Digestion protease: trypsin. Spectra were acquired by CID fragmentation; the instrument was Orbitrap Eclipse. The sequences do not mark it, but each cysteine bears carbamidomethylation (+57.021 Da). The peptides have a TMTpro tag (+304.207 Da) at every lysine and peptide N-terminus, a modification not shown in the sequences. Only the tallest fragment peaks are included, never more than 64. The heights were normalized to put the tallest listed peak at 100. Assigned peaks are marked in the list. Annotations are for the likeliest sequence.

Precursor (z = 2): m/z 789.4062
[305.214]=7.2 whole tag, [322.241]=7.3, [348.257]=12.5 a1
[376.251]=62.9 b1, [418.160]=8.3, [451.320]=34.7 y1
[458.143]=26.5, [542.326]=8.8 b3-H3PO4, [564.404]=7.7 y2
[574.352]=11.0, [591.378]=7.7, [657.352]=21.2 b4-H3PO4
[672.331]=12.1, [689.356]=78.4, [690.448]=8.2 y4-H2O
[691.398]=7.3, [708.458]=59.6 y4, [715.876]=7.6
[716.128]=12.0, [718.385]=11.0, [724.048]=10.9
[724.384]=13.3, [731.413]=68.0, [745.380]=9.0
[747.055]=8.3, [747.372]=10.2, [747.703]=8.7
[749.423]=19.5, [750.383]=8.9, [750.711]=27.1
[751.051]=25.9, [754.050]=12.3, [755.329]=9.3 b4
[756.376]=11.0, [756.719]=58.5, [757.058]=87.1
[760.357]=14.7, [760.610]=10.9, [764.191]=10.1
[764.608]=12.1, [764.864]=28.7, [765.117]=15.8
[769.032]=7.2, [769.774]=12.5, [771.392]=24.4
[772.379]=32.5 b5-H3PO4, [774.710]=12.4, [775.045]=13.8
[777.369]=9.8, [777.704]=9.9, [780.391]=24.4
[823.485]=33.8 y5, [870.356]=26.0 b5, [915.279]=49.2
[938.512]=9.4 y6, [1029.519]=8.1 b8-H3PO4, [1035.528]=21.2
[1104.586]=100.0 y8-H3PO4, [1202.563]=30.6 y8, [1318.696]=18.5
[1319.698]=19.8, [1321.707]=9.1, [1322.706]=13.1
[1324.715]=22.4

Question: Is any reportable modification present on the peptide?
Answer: Yes, it bears phosphorylation on S3.

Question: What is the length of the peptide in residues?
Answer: 9 amino acid residues.

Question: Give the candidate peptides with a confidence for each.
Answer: APS[Phospho]DDGSLK
Confidence: confident, 99%

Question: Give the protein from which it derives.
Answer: Unconventional myosin-XVIIIa (Myo18a, Q9JMH9), residues 1992 to 2000.

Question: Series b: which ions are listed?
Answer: b1, b4 and b5.

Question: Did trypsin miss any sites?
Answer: No site was missed.